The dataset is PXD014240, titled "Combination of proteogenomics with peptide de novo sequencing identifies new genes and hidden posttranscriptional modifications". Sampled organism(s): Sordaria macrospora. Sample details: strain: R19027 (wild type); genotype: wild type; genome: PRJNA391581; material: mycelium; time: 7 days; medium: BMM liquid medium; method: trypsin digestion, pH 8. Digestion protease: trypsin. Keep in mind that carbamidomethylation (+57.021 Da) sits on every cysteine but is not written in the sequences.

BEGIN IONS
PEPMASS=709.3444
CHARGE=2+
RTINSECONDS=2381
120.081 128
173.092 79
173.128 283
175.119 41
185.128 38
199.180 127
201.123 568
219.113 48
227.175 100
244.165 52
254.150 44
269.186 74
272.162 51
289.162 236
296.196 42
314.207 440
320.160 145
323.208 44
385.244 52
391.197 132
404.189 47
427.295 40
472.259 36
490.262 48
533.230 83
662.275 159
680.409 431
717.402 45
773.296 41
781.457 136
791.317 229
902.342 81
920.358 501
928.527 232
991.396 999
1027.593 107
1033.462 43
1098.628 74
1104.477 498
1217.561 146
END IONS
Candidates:
- SLLLAEEEEDNR, probability 99%
Calculated mass: 1416.6733 Da
Error: +0.7 ppm
Intensity explained: 70%
Bonds covered: 10 of 11
From protein: BRO1 domain-containing protein (SMACR_07501, A0A8S8ZFF9)
Protein positions: 467-478
Observed mass: 1416.674 Da
Order not shown by the fragments: S1-L2
Peak assignments:
* 991.396 = y8
* 201.123 = b2
* 920.358 = y7
* 1104.477 = y9
* 314.207 = b3
* 173.128 = a2
* 289.162 = y2
* 791.317 = y6
* 662.275 = y5
* 1217.561 = y10
* 199.180 = internal LL-CO
* 227.175 = internal LL
* 533.230 = y4
* 902.342 = y7-H2O
* 404.189 = y3
* 296.196 = b3-H2O
* 175.119 = y1
* 427.295 = b4
* 185.128 = internal LA